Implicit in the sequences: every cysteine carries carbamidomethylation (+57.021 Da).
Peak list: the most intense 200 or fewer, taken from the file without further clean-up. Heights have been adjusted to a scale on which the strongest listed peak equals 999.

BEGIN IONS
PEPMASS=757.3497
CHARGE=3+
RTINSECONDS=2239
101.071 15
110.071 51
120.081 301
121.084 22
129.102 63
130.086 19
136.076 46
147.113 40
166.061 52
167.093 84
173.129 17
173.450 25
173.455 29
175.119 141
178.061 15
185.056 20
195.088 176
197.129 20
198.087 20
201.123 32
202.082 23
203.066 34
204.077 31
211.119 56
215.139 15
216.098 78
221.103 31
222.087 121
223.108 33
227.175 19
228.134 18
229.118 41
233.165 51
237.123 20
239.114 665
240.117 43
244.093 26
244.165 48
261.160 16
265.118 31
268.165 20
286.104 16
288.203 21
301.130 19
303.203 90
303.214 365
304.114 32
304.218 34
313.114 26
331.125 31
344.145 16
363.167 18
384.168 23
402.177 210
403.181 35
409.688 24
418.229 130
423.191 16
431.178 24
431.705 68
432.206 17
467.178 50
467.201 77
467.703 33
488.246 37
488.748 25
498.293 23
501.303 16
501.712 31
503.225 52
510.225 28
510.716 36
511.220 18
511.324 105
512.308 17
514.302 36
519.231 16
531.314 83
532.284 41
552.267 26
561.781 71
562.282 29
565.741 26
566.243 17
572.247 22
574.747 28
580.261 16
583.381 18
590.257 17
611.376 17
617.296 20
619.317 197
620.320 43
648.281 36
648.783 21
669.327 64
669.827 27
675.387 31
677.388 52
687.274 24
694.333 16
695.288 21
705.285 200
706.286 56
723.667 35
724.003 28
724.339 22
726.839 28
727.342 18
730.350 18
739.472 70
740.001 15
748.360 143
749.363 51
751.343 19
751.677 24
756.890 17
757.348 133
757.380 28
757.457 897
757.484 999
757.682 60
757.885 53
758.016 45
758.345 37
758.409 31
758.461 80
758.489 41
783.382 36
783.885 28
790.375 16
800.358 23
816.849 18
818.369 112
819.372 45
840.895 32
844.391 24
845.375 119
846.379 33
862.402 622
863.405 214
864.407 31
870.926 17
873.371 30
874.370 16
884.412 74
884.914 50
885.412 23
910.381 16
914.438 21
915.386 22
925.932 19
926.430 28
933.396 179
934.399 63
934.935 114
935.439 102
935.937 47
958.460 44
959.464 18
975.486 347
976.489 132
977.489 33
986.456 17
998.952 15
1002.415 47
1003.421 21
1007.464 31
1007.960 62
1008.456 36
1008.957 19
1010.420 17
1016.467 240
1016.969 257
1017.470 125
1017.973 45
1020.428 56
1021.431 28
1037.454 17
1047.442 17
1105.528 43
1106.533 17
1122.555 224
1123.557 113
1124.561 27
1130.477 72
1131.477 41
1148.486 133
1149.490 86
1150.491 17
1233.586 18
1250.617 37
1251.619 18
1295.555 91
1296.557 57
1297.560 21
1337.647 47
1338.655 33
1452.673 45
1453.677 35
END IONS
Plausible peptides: {"THYTSDIDSQFINESNDKR": "99%"}
Modifications: none; Error: +1.1 ppm; Cleavages seen: 17 of 18; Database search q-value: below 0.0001; Neutral mass: 2269.027 Da
What each peak is:
* 101.07 = Q immonium
* 110.07 = H immonium
* 120.08 = F immonium
* 121.08 = F immonium isotope
* 136.08 = Y immonium
* 175.12 = y1
* 185.06 = int. SD-H2O
* 198.09 = int. SQ-H2O
* 201.12 = int. DI-CO
* 202.08 = int. SN
* 203.07 = int. SD
* 211.12 = a2
* 216.10 = int. SQ
* 221.10 = b2-H2O
* 228.13 = int. IN
* 229.12 = int. DI
* 233.17 = int. FI-CO
* 237.12 = int. YT-CO
* 239.11 = b2
* 240.12 = b2 isotope
* 244.09 = int. NE
* 261.16 = int. FI
* 265.12 = int. YT
* 286.10 = int. TSD-H2O
* 301.13 = int. HY
* 303.21 = y2
* 304.11 = int. TSD
* 304.22 = y2 isotope
* 313.11 = int. DSQ-H2O
* 331.13 = int. DSQ
* 344.15 = int. DID
* 363.17 = int. SQF
* 384.17 = b3-H2O
* 402.18 = b3
* 403.18 = b3 isotope
* 409.69 = b7++
* 423.19 = y7-NH3++
* 431.18 = int. SDID
* 431.71 = y7++
* 432.21 = y7++ isotope
* 467.18 = int. YTSD
* 467.20 = b8++
* 467.70 = b8++ isotope
* 488.25 = y8++
* 488.75 = y8++ isotope
* 501.71 = b9-H2O++
* 503.23 = b4
* 510.72 = b9++
* 511.22 = b9++ isotope
* 532.28 = y4
* 561.78 = y9++
* 562.28 = y9++ isotope
* 565.74 = b10-H2O++
* 566.24 = b10-H2O++ isotope
* 572.25 = b5-H2O
* 574.75 = b10++
* 590.26 = b5
* 617.30 = y10-NH3++
* 619.32 = y5
* 620.32 = y5 isotope
* 648.28 = b11++
* 648.78 = b11++ isotope
* 669.33 = y11++
* 669.83 = y11++ isotope
* 687.27 = b6-H2O
* 705.29 = b6
* 706.29 = b6 isotope
* 723.67 = y18+++
* 724.00 = y18+++ isotope
* 724.34 = y18+++ 2nd isotope
* 726.84 = y12++
* 727.34 = y12++ isotope
* 730.35 = y6-H2O
* 748.36 = y6
* 749.36 = y6 isotope
* 751.34 = prec-H2O+++
* 751.68 = prec-H2O+++ isotope
* 757.35 = prec+++
* 783.38 = y13++
* 783.89 = y13++ isotope
* 790.38 = a7
* 800.36 = b7-H2O
* 818.37 = b7
* 819.37 = b7 isotope
* 840.90 = y14++
* 844.39 = y7-H2O
* 845.38 = y7-NH3
* 846.38 = y7-NH3 isotope
* 862.40 = y7
* 863.41 = y7 isotope
* 864.41 = y7 2nd isotope
* 884.41 = y15++
* 884.91 = y15++ isotope
* 885.41 = y15++ 2nd isotope
* 915.39 = b8-H2O
* 925.93 = y16-H2O++
* 926.43 = y16-NH3++
* 933.40 = b8
* 934.40 = b8 isotope
* 934.94 = y16++
* 935.44 = y16++ isotope
* 935.94 = y16++ 2nd isotope
* 958.46 = y8-NH3
* 959.46 = y8-NH3 isotope
* 975.49 = y8
* 976.49 = y8 isotope
* 977.49 = y8 2nd isotope
* 1002.42 = b9-H2O
* 1003.42 = b9-H2O isotope
* 1007.46 = y17-H2O++
* 1007.96 = y17-NH3++
* 1008.46 = y17-NH3++ isotope
* 1008.96 = y17-NH3++ 2nd isotope
* 1016.47 = y17++
* 1016.97 = y17++ isotope
* 1017.47 = y17++ 2nd isotope
* 1017.97 = y17++ 3rd isotope
* 1020.43 = b9
* 1021.43 = b9 isotope
* 1105.53 = y9-NH3
* 1106.53 = y9-NH3 isotope
* 1122.56 = y9
* 1123.56 = y9 isotope
* 1124.56 = y9 2nd isotope
* 1130.48 = b10-H2O
* 1131.48 = b10-H2O isotope
* 1148.49 = b10
* 1149.49 = b10 isotope
* 1150.49 = b10 2nd isotope
* 1233.59 = y10-NH3
* 1250.62 = y10
* 1251.62 = y10 isotope
* 1295.56 = b11
* 1296.56 = b11 isotope
* 1297.56 = b11 2nd isotope
* 1337.65 = y11
* 1338.66 = y11 isotope
* 1452.67 = y12
* 1453.68 = y12 isotope

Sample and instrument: Species listed for the study: Sulfurospirillum multivorans and Sulfurospirillum cavolei NBRC 109482. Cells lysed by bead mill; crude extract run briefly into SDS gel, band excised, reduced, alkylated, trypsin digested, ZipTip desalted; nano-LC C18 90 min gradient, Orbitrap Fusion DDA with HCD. Digestion protease: trypsin. Instrument used: Orbitrap Fusion. Fragmentation used: HCD.